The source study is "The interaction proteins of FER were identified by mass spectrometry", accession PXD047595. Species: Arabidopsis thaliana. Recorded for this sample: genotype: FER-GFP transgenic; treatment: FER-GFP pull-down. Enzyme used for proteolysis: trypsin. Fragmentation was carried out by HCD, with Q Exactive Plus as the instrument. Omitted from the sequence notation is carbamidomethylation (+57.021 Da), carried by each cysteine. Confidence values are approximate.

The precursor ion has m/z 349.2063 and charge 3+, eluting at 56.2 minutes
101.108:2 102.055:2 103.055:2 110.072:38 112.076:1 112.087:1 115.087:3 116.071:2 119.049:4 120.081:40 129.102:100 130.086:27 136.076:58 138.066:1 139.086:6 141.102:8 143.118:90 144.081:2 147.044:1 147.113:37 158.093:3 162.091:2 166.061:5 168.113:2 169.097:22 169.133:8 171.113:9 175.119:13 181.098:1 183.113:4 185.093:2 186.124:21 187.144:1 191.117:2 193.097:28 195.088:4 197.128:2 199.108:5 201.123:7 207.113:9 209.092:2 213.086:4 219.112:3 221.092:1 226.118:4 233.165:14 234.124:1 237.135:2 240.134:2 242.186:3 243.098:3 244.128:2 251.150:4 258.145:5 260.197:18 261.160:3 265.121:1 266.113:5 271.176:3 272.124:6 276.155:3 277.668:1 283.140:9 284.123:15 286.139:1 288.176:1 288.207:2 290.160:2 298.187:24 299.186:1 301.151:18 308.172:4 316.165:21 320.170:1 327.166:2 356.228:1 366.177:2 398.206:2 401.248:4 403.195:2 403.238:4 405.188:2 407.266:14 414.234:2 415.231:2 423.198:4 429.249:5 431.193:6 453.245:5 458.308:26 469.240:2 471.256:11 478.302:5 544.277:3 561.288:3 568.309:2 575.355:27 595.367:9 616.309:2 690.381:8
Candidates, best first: {"GLGKDPAFLK": 0.99}
Formula: C49H80N12O13 | Theoretical neutral mass: 1044.5968 Da | Bond coverage: 7 of 9 | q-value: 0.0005 | Residues the ladder does not order: G1-L2, G3-K4
Annotation: {"y1 +K": 147.113, "y2 +L": 260.197, "y3 +F": 407.266, "y4 +A": 478.302, "y5 +P": 575.355, "y6 +D": 690.381, "b2 +GL": 171.113, "b4 +GK": 356.228, "b5 +D": 471.256, "b6 +P": 568.309, "y1-H2O": 129.102, "y1-NH3": 130.086, "y2-H2O": 242.186, "y8-H2O 2+": 429.249, "b5-H2O": 453.245, "a2": 143.118, "int DPA": 284.123, "int GKD": 301.151, "int PAF": 316.165, "int GKDP": 398.206, "int LGKD": 414.234, "int DPAF": 431.193, "imm K": 101.108, "imm F": 120.081}